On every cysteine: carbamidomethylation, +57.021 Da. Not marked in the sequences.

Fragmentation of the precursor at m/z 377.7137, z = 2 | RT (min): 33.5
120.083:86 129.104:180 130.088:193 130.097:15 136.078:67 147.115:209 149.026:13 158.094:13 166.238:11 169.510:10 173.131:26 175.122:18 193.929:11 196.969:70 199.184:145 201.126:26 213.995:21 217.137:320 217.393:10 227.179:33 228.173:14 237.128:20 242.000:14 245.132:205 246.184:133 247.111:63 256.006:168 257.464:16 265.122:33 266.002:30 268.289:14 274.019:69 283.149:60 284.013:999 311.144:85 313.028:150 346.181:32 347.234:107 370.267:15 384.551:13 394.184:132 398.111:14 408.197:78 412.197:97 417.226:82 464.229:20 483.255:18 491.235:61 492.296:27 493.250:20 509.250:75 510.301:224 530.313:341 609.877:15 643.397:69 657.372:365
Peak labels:
120.083 → imm. F
129.104 → y1-H2O
130.088 → y1-NH3
136.078 → imm. Y
147.115 → y1
217.137 → a2
228.173 → y2-H2O
245.132 → b2
246.184 → y2
347.234 → y3
408.197 → b3
491.235 → b4-H2O
509.250 → b4
510.301 → y4
657.372 → y5
Proposed peptide: PFYTVK
Est. probability: 99%
PTMs: none | Molecular formula: C38H55N7O9 | Theoretical neutral mass: 753.4061 Da | Error: +8.9 ppm | Bonds covered: 5 of 5 | Protein match: Antizyme inhibitor 1 (AZIN1, O14977) | Species: Homo sapiens | Precursor neutral mass: 753.413 Da

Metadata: In terms of species, the sample is from Homo sapiens. For digestion, trypsin was used. The data were collected using HCD fragmentation.